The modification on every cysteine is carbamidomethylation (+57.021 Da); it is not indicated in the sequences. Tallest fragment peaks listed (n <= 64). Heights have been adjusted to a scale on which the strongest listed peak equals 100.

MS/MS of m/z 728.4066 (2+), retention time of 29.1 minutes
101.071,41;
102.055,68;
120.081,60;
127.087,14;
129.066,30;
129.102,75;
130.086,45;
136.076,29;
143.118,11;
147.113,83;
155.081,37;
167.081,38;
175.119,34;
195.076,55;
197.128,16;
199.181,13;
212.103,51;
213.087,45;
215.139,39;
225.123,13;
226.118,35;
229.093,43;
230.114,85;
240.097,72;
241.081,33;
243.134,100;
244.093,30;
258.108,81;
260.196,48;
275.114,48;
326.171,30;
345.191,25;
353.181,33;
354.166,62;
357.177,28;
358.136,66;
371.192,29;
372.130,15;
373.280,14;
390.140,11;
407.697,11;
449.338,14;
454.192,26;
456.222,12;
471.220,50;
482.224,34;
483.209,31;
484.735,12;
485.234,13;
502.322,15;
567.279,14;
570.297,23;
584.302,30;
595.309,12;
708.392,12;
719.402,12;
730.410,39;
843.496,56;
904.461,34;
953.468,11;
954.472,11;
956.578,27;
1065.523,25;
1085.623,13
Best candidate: QELELLNNELLK
How sure: 99%
Other possibilities: none in contention
Modified residues: none; Molecular formula: C64H110N16O22; Calculated mass: 1454.7981 Da; Matched intensity: 64%; Order not fixed by the main ion series: Q1-E2
Fragment assignments: y1 (147.11); y2 (260.20); y3 (373.28); y4 (502.32); y6 (730.41); y7 (843.50); y8 (956.58); y9 (1085.62); b2 (258.11); b3 (371.19); y1-H2O (129.10); y1-NH3 (130.09); b2-H2O (240.10); b2-NH3 (241.08); b3-H2O (353.18); b3-NH3 (354.17); b4-H2O (482.22); b4-NH3 (483.21); b5-H2O (595.31); b6-H2O (708.39); b9-H2O (1065.52); a1 (101.07); a2 (230.11); p-H2O 2+ (719.40); internal EL-CO (215.14); internal EL-H2O (225.12); internal NN (229.09); internal EL (243.13); internal NE (244.09); internal NEL (357.18); internal NNE (358.14); internal LNNE (471.22); immonium E (102.06)

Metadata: Taxon: Homo sapiens. Recorded for this sample: material: normal palmar fascia explant tissue; clinical group: normal (carpal tunnel surgery control). Digested with trypsin. Spectra were acquired on Q Exactive.